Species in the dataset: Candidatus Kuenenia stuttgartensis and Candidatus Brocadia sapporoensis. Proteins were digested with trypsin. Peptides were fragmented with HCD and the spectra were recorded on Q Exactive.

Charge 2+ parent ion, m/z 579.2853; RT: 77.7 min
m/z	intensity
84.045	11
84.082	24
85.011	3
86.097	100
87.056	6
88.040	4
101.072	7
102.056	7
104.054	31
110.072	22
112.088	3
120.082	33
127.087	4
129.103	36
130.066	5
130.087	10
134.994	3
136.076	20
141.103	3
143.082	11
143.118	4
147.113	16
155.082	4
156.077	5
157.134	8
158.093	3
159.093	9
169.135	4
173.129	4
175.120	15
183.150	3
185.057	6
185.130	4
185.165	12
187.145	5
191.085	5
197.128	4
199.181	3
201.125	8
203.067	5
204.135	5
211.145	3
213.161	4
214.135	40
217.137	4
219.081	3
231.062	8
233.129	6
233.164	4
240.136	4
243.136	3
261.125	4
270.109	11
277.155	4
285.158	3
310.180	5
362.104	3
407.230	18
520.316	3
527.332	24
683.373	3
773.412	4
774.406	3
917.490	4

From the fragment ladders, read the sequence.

Precursor at m/z 579.2853 and 2+, hence neutral mass 1156.556 Da.

y ladder from the C-terminus, baseline water + proton = 19.018:
y1 147.113: +128.095 = K
y2 310.180: +163.067 = Y
y3 407.230: +97.050 = P
y4 520.316: +113.086 = L/I
y5 683.373: +163.057 = Y
The whole peptide (MH+) lies 474.19 above the last y ion, matching a gap, left open

b ions in order from the N-terminus, measured from a proton (1.007):
b2 231.062: +230.055 = a gap consistent with D + D
b3 362.104: +131.042 = M

Joining the ladders at b 362.104 and y 683.373: 113.09 = L/I

Result: [gap 230.055]MLYLPYK, incomplete where a mass is shown. Read L as L or I.

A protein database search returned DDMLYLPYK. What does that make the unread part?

- DD: calculated 230.054, observed 230.055
Total: 1156.547 Da calculated, 1156.556 Da from the precursor.

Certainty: near certain, 99%
Peak labels: [(84.082, "Imm-K-NH3"), (86.097, "Imm-L/I"), (88.040, "a1"), (104.054, "Imm-M"), (129.103, "y1-H2O"), (130.087, "y1-NH3"), (136.076, "Imm-Y"), (147.113, "y1"), (203.067, "a2"), (231.062, "b2"), (310.180, "y2"), (362.104, "b3"), (407.230, "y3"), (520.316, "y4"), (683.373, "y5")]